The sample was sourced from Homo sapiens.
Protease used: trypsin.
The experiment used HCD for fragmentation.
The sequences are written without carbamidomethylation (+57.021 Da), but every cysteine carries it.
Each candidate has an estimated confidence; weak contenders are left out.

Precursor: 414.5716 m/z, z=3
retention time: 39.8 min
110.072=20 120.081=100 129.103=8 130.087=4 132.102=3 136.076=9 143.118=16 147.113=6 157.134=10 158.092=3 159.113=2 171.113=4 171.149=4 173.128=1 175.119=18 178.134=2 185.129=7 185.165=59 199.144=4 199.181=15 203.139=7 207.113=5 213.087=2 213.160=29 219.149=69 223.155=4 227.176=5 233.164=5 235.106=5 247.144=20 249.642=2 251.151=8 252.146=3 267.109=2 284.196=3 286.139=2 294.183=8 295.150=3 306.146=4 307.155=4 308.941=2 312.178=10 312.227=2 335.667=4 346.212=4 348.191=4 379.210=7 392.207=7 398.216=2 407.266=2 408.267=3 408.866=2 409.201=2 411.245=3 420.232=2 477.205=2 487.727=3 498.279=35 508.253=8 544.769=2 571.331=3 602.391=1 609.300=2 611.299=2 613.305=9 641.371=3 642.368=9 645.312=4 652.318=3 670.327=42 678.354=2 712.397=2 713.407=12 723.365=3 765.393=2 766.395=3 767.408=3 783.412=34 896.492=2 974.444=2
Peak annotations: H immonium at 110.072, F immonium at 120.081, internal-LG-CO at 143.118, y1-NH3 at 158.092, internal-LG at 171.113, internal-VV-CO at 171.149, y1 at 175.119, internal-VI-CO at 185.165, internal-VV at 199.144, internal-IL-CO at 199.181, internal-VI at 213.160, a2 at 219.149, internal-IL at 227.176, b2 at 247.144, y4^2 at 249.642, internal-ILG at 284.196, internal-LGD at 286.139, y2-NH3 at 295.150, y5^2 at 307.155, y2 at 312.178, internal-VVI at 312.227, y6^2 at 335.667, b3 at 346.212, y7^2 at 392.207, y3 at 411.245, y4 at 498.279, y5 at 613.305, y6-H2O at 652.318, y6 at 670.327, y7-H2O at 765.393, y7 at 783.412, y8 at 896.492
Shortlist: {"FVVILGDSVHR": "99%"}
Calculated monoisotopic mass: 1240.6928 Da; Matched intensity: 74%; From protein: PC-esterase domain-containing protein 1B (PCED1B, Q96HM7); Location: 17-27; Taxon: Homo sapiens; Precursor neutral mass: 1240.693 Da